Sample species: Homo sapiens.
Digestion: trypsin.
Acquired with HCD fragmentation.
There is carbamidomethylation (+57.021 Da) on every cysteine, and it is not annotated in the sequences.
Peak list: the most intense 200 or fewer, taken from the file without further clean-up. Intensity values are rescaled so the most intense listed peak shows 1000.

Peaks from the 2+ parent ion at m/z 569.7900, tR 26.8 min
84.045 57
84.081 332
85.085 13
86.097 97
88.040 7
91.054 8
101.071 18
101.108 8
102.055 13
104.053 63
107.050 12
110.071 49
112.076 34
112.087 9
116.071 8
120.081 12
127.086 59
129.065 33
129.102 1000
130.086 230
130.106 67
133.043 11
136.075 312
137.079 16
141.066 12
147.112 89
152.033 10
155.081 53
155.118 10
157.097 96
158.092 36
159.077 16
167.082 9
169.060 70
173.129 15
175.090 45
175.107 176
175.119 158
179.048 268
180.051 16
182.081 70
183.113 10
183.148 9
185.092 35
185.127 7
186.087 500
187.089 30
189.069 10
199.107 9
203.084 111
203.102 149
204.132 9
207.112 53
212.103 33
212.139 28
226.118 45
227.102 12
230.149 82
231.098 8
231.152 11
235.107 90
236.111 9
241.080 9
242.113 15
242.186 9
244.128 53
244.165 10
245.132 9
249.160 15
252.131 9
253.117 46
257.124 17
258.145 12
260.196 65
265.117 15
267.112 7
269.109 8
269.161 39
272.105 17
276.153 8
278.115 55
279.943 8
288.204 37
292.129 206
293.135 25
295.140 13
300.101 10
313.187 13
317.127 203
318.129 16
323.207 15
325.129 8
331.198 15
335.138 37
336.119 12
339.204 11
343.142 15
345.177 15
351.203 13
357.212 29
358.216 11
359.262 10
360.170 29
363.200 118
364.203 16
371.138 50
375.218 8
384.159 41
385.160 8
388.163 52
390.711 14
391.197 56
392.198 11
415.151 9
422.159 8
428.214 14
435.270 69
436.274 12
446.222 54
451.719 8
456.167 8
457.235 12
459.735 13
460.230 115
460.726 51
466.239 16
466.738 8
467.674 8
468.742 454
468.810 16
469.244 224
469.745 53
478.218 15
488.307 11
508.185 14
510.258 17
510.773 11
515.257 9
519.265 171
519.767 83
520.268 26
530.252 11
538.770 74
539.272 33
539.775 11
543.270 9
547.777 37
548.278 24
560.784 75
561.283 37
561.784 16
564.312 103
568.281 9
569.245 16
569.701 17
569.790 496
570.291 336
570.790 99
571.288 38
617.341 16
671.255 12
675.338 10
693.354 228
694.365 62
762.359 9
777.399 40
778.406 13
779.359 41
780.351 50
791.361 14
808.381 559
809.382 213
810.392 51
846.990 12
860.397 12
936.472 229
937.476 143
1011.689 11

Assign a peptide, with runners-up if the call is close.
TTKDEEFIR
Confidence: 99%
Not ruled out: none

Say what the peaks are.
y1+ (175.119), y2+ (288.204), y3+ (435.270), y4+ (564.312), y5+ (693.354), y6+ (808.381), y7+ (936.472), y7++ (468.742), y8++ (519.265), b2+ (203.102), b3+ (331.198), b4+ (446.222), y1-NH3+ (158.092), y5-H2O+ (675.338), y6-NH3+ (791.361), y7-H2O++ (459.735), y7-NH3++ (460.230), y8-H2O++ (510.258), b2-H2O+ (185.092), b3-H2O+ (313.187), b4-H2O+ (428.214), a2+ (175.107), prec-H2O++ (560.784), prec++ (569.790), TKD internal (345.177), Imm-E-H2O (84.045), Imm-K-NH3 (84.081), Imm-L/I (86.097), Imm-D (88.040), Imm-K (101.108), Imm-E (102.055), Imm-R-NH3 (112.087), Imm-F (120.081), Imm-K-NH3 13C (85.085), y3+ 13C (436.274), y7++ 13C (469.244), y7++ 13C2 (469.745), y8++ 13C (519.767), y8++ 13C2 (520.268), prec-H2O++ 13C (561.283), prec-H2O++ 13C2 (561.784), prec++ 13C (570.291), prec++ 13C2 (570.790), prec++ 13C3 (571.288), y6+ 13C (809.382), y6+ 13C2 (810.392), y7+ 13C (937.476)

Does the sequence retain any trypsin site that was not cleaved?
1 missed: after K3.